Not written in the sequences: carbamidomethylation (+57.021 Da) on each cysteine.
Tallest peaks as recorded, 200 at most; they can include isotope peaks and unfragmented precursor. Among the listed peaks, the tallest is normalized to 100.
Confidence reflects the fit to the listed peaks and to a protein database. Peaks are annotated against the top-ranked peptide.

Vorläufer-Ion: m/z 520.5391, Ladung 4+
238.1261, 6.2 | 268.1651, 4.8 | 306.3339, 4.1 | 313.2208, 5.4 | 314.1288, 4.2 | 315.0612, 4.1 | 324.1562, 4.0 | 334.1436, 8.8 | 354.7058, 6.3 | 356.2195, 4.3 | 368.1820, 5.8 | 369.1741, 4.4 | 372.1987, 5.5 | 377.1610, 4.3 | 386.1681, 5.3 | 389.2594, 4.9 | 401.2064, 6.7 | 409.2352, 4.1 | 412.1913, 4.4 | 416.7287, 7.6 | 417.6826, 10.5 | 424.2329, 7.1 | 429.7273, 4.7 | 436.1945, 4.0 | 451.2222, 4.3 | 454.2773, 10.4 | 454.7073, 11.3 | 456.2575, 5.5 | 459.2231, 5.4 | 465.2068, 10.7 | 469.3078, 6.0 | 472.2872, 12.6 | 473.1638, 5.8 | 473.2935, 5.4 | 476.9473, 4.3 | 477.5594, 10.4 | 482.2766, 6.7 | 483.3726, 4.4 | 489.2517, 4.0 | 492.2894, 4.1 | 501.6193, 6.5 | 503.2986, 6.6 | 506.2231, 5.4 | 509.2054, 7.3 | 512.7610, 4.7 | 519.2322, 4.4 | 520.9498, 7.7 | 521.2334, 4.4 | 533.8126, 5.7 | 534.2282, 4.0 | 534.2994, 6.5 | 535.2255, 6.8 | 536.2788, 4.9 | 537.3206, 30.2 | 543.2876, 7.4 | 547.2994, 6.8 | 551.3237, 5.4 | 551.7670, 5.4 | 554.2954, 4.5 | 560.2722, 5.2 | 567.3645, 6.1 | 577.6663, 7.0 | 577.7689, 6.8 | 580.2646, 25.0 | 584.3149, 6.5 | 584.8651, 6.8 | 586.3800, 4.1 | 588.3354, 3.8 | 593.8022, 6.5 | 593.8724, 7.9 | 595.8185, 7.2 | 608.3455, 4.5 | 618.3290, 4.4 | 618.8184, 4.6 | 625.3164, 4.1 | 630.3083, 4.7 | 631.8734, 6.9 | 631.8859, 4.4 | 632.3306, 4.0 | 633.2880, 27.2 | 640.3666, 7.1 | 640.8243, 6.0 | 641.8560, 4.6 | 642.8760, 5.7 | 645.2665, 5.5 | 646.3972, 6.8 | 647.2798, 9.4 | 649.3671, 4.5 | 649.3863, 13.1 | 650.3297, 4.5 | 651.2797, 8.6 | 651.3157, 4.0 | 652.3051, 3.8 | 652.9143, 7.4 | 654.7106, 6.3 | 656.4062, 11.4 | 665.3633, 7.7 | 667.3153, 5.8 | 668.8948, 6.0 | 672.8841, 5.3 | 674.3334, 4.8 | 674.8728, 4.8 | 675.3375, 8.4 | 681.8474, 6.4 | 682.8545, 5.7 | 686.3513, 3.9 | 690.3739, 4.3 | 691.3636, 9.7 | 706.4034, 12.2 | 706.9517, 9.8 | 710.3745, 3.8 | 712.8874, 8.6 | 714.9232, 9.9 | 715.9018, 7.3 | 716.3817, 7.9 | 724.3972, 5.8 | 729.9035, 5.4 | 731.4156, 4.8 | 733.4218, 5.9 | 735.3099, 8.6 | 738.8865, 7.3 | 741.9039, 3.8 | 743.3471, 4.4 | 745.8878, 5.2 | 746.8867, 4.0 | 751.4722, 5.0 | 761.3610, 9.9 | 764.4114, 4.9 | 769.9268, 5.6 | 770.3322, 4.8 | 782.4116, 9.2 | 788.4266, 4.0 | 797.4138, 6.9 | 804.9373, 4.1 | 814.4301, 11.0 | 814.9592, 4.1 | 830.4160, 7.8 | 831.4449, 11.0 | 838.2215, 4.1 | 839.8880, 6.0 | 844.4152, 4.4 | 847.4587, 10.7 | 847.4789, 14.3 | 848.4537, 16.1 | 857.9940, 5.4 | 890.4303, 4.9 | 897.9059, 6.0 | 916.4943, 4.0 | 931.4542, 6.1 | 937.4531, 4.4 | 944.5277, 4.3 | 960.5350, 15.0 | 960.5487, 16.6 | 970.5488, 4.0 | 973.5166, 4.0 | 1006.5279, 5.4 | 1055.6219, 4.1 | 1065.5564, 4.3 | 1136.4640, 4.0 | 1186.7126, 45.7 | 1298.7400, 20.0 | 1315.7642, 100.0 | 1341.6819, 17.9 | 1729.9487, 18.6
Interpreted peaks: 646.3972: y5, 733.4218: y6 +S, 847.4587: y7 +N, 424.2329: y7++, 960.5487: y8 +L, 537.3206: y9++ +L, 1186.7126: y10 +I, 593.8724: y10++, 1315.7642: y11 +E, 714.9232: y12++ +I, 476.9473: y12+++, 814.9592: y14++ +EA, 1729.9487: y15 +T, 451.2222: b4, 580.2646: b5 +E, 1006.5279: b9, 716.3817: y6-NH3, 1055.6219: y9-H2O, 584.8651: y10-H2O++, 1298.7400: y11-NH3, 649.3863: y11-H2O++, 706.4034: y12-NH3++, 633.2880: b6-H2O, 356.2195: int IEI, 459.2231: int NSKE
Proposed sequence: VSYTEAIEILLNSKENKK (99%)
PTMs: none; Precursor error: +0.7 ppm; Matched intensity: 32%; Backbone bonds with an ion: 11 of 17; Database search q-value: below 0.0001; From protein: Asparagine--tRNA ligase (asnS, A0A3M7TF71); Precursor neutral mass: 2078.127 Da

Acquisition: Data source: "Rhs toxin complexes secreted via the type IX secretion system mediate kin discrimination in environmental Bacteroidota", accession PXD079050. The sample derives from Chryseobacterium nematophagum. Proteolytic enzyme: trypsin. The peptides were measured on timsTOF HT.